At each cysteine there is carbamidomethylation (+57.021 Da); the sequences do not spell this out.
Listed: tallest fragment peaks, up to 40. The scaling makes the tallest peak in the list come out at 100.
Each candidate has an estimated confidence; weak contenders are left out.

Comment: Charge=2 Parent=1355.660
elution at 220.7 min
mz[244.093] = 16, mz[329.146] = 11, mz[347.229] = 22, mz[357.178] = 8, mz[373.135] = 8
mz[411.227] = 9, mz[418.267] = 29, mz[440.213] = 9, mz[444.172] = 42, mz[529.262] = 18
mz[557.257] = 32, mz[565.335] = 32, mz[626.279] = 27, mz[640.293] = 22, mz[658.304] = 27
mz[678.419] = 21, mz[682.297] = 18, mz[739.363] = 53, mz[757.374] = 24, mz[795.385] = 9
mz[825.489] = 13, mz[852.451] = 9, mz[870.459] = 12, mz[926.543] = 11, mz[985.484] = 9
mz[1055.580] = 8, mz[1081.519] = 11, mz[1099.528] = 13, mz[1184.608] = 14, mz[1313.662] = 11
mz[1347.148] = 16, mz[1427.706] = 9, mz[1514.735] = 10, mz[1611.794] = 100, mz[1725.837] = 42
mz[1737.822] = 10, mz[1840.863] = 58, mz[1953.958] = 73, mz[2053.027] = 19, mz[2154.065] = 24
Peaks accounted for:
y3	347.229
y4	418.267
y5	565.335
y6	678.419
y7	825.489
y8	926.543
y9	1055.580
y11	1313.662
y12	1427.706
y13	1514.735
y14	1611.794
y15	1725.837
y16	1840.863
y17	1953.958
y18	2053.027
y19	2154.065
b3	329.146
b4	444.172
b5	557.257
b6	658.304
b7	757.374
b8	870.459
b9	985.484
b10	1099.528
b6-H2O	640.293
b7-H2O	739.363
b8-H2O	852.451
b10-H2O	1081.519
a5	529.262
parent-NH3++	1347.148
internal QD	244.093
internal QDI	357.178
internal EQD	373.135
internal LDNP	440.213
Best hit: AEQDITVLDNPSNEEETFLFASIK
Match probability: 99%
Alternative assignments: none close
Formula: C119H184N28O44
Explained intensity: 90%
Cleavages seen: 18 of 23
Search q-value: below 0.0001
Observed mass: 2709.305 Da

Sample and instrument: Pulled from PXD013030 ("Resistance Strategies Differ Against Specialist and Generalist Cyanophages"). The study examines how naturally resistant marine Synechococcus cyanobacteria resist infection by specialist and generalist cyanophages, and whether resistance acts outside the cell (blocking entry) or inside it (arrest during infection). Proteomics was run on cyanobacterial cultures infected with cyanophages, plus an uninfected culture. Experimental condition: organism: Synechococcus; treatment: cyanophage infection. Enzyme: trypsin. Fragmentation was carried out by HCD, with Q Exactive as the instrument.